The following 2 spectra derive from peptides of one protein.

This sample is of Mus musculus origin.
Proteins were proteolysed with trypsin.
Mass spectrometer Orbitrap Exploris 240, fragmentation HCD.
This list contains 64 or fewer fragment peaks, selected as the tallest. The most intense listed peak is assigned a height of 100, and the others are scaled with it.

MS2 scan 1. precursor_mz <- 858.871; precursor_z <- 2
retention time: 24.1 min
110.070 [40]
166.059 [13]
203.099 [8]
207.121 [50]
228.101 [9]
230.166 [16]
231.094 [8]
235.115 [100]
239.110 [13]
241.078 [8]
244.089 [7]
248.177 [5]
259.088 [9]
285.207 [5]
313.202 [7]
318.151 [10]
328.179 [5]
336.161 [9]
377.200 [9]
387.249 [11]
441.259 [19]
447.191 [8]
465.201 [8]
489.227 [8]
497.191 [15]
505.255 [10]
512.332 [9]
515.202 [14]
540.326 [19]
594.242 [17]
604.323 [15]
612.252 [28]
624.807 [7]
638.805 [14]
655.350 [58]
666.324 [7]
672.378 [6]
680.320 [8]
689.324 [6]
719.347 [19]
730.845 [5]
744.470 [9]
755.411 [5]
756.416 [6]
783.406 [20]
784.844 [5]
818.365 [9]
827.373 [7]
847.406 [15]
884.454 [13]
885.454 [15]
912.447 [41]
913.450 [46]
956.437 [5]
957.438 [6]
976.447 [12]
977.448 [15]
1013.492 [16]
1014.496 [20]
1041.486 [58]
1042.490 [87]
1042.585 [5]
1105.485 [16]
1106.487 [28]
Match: [TMT6plex]-M[Oxidation]QVDQEEPHTEE
Probability correct: 0.99
Fragment annotation: 110.070 is imm(H), 230.166 is tag ion, 259.088 is y(2)-18, 377.200 is b(1), 441.259 is b(2)-64, 497.191 is y(4)-18, 505.255 is b(2), 515.202 is y(4), 540.326 is b(3)-64, 594.242 is y(5)-18, 604.323 is b(3), 612.252 is y(5), 655.350 is b(4)-64, 719.347 is b(4), 783.406 is b(5)-64, 847.406 is b(5), 912.447 is b(6)-64, 913.450 is b(6)-64 13C, 976.447 is b(6), 977.448 is b(6) 13C, 1041.486 is b(7)-64, 1105.485 is b(7)

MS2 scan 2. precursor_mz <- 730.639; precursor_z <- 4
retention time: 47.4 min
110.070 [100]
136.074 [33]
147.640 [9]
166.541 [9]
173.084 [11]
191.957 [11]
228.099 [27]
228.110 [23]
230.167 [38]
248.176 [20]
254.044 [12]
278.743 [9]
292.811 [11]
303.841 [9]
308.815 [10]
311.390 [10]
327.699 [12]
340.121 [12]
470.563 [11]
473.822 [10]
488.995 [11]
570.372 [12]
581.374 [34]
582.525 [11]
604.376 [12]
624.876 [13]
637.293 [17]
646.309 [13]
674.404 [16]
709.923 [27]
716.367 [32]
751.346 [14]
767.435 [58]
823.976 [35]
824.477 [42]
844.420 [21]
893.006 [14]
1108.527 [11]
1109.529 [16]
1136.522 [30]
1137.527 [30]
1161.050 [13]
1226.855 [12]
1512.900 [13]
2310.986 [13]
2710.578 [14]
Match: NK[TMT6plex]EDQYEHLDAADVTK[TMT6plex]VEK[TMT6plex]
Probability correct: 0.99
Fragment annotation: 110.070 is imm(H), 136.074 is imm(Y), 230.167 is tag ion, 581.374 is y(6)(2+), 604.376 is y(3), 637.293 is b(8)(2+), 674.404 is y(8)(2+), 709.923 is y(9)(2+), 716.367 is b(4), 751.346 is b(10)(2+), 767.435 is y(10)(2+), 823.976 is y(11)(2+), 824.477 is y(11)(2+) 13C, 844.420 is b(5), 1108.527 is a(7), 1136.522 is b(7), 1137.527 is b(7) 13C

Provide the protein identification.
Heat shock 70 kDa protein 4 (Hspa4, Q61316).

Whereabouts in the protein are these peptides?
MQVDQEEPHTEE (522-533), NKEDQYEHLDAADVTKVEK (719-737).

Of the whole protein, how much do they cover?
That is 31 of 841 residues, so 4%.